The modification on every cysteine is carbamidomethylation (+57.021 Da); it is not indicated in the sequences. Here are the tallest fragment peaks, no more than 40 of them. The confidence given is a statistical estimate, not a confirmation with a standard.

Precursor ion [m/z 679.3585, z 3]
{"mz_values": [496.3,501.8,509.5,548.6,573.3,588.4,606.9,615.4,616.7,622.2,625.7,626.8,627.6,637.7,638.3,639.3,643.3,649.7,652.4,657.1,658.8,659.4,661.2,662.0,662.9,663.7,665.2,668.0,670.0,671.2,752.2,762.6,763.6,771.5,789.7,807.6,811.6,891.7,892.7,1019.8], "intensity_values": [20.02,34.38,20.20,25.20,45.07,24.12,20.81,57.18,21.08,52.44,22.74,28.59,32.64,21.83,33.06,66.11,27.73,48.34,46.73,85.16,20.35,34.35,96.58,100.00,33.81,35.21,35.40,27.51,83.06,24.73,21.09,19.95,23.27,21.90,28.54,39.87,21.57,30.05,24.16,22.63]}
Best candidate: SRHNPQSPLQESSATLKR
Confidence: fairly confident, 90%
Calculated mass: 2035.0559 Da | Explained intensity: 19% | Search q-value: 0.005 | Species: Mus musculus | Neutral mass: 2035.054 Da
Labelled peaks: b9^2 at 509.5, b10^2 at 573.3, y5 at 588.4, y11^2 at 615.4, b11^2 at 637.7, y12^2 at 659.4, y7 or y14-H2O^2 at 762.6, y14^2 at 771.5, y8 at 891.7

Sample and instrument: Sample origin: Mus musculus. The study identifies proteins that associate with PDZD8 in mouse Neuro2A cells. FLAG-PDZD8 complexes were immunopurified from cells stably expressing FLAG-PDZD8 or a control vector, separated by SDS-PAGE and analysed by shotgun proteomics, with proteins found in the control subtracted. Conditions of this sample: strain: Neuro2A; material: cells; extract: anti-FLAG immunoprecipitate. The proteins underwent trypsin digestion. Data acquired on LTQ Orbitrap. Fragment m/z values are accurate only to about 0.5.